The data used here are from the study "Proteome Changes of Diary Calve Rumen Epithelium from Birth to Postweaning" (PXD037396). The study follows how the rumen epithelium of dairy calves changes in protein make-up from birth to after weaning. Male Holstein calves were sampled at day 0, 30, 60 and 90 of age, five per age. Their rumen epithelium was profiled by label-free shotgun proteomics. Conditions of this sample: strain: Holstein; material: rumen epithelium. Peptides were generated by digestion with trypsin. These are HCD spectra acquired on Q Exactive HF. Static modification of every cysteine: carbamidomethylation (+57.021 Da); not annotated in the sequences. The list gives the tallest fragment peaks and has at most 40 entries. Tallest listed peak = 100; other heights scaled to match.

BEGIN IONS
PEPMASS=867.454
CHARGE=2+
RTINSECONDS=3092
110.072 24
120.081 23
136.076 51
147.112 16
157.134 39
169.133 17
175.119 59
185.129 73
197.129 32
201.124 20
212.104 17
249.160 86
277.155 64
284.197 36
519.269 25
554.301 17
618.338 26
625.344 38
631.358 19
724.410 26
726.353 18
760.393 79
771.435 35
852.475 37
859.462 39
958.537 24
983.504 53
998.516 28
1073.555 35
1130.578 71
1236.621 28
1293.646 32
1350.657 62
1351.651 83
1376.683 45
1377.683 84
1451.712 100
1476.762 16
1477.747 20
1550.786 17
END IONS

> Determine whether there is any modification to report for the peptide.
No modification to report.

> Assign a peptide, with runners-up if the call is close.
LGLVDYDVVEASNLAR (0.99)

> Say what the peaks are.
  175.119 y1+
  631.358 y6+
  760.393 y7+
  859.462 y8+
  958.537 y9+
  1073.555 y10+
  1236.621 y11+
  1351.651 y12+
  284.197 b3+
  136.076 imm. Y